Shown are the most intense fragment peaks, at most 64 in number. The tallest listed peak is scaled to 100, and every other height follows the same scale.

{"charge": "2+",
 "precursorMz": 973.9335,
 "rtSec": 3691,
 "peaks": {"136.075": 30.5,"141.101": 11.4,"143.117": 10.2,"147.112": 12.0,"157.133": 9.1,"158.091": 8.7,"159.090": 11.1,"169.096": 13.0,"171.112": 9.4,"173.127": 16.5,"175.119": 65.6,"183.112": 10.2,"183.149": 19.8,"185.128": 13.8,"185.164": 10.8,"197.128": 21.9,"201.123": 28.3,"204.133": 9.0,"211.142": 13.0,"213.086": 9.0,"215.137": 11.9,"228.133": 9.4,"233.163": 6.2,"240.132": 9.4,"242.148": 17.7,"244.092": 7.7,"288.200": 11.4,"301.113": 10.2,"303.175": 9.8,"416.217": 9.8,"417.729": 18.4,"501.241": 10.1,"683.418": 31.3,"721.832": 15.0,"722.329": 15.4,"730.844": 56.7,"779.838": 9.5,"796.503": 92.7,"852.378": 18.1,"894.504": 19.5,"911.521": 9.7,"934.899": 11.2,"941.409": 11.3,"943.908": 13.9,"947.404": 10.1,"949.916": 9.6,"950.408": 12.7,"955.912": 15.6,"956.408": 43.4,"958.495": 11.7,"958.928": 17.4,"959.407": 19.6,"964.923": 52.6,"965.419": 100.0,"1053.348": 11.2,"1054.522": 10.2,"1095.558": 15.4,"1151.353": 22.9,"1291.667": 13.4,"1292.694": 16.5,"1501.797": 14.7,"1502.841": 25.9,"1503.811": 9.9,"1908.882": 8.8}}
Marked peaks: {"imm. Y": 136.075, "IG-CO internal": 143.117, "y1-NH3": 158.091, "IG internal": 171.112, "y1": 175.119, "QI internal": 242.148, "b2": 244.092, "y2": 288.200, "b3": 301.113, "y6": 683.418, "y13-NH3(2+)": 779.838, "y7": 796.503, "y15(2+)": 852.378, "y8-NH3": 894.504, "y8": 911.521, "precursor-H2O(2+)": 964.923, "precursor-NH3(2+)": 965.419, "y10-NH3": 1095.558, "b10": 1151.353}
Best match: NEGADYFNSDIGPQILR, carrying a calcium ion in place of two protons (+37.947 Da) at an undetermined site 40%; or something unlisted 60%

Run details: Organism(s): Phaeodactylum tricornutum. Experimental condition: material: cells. The digestion used trypsin. Mass spectrometer: Q Exactive Plus.